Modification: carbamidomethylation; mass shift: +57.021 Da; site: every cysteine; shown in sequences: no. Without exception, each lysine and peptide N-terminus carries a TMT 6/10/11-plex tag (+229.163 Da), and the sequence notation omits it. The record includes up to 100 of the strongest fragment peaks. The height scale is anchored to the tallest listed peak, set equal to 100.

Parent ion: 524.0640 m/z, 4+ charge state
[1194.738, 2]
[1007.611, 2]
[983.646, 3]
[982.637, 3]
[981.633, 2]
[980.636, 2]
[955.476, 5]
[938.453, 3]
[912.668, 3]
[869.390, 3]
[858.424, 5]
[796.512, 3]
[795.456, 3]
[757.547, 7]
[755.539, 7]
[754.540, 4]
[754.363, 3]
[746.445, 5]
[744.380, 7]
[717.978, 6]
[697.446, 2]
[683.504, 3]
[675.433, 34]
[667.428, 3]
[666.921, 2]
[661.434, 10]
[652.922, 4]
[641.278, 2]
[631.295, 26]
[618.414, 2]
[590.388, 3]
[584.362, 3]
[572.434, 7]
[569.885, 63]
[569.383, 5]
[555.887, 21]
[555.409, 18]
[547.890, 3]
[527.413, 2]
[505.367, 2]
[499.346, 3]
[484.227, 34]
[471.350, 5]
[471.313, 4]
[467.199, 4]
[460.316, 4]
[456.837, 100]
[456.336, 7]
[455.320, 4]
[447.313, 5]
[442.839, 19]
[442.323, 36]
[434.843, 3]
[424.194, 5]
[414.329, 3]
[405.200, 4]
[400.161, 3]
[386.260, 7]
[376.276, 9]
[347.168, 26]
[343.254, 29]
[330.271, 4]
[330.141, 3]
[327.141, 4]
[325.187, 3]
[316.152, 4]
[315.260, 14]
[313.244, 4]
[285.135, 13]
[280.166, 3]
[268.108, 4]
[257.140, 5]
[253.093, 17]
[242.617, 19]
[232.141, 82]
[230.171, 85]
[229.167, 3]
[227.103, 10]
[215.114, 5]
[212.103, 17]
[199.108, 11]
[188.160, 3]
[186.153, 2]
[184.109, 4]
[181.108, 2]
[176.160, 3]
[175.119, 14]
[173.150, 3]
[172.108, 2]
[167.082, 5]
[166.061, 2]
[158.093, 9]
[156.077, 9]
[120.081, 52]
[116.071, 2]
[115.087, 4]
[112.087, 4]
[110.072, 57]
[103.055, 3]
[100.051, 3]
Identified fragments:
| m/z | ion |
|---|---|
| 175.119 | y1 |
| 232.141 | y2 |
| 347.168 | y3 |
| 484.227 | y4 |
| 242.617 | y4^2 |
| 631.295 | y5 |
| 316.152 | y5^2 |
| 744.380 | y6 |
| 858.424 | y7 |
| 955.476 | y8 |
| 343.254 | b1 |
| 442.323 | b2 |
| 555.409 | b3 |
| 912.668 | b4 |
| 456.837 | b4^2 |
| 505.367 | b5^2 |
| 569.885 | b6^2 |
| 618.414 | b7^2 |
| 675.433 | b8^2 |
| 158.093 | y1-NH3 |
| 215.114 | y2-NH3 |
| 330.141 | y3-NH3 |
| 467.199 | y4-NH3 |
| 938.453 | y8-NH3 |
| 666.921 | b8-NH3^2 |
| 796.512 | b10-H2O^2 |
| 315.260 | a1 |
| 414.329 | a2 |
| 527.413 | a3 |
| 184.109 | int. PN-CO |
| 199.108 | int. PE-CO |
| 212.103 | int. PN |
| 227.103 | int. PE |
| 253.093 | int. HD |
| 257.140 | int. FH-CO |
| 285.135 | int. FH |
| 325.187 | int. PNL |
| 400.161 | int. FHD |
| 455.320 | int. KP |
| 471.350 | int. IK |
| 584.362 | int. KPE |
| 697.446 | int. IKPE |
| 110.072 | immonium H |
| 112.087 | immonium R-NH3 |
| 120.081 | immonium F |
| 230.171 | cleaved tag |
| 667.428 | b8-NH3^2 13C |
Candidates:
  IVIKPEPNLFHDGR 0.99
PTMs: only the fixed ones
Calculated monoisotopic mass: 2092.2199 Da
Error: +3.3 ppm
Backbone bonds with an ion: 13 of 13
Taxon: Mus musculus
Measured neutral mass: 2092.227 Da
Stretches of unproven order: none

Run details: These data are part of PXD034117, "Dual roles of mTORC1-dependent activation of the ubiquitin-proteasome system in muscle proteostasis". The sample comes from Mus musculus. Proteolytic enzyme: trypsin. Measurements were performed with Q Exactive HF as the instrument.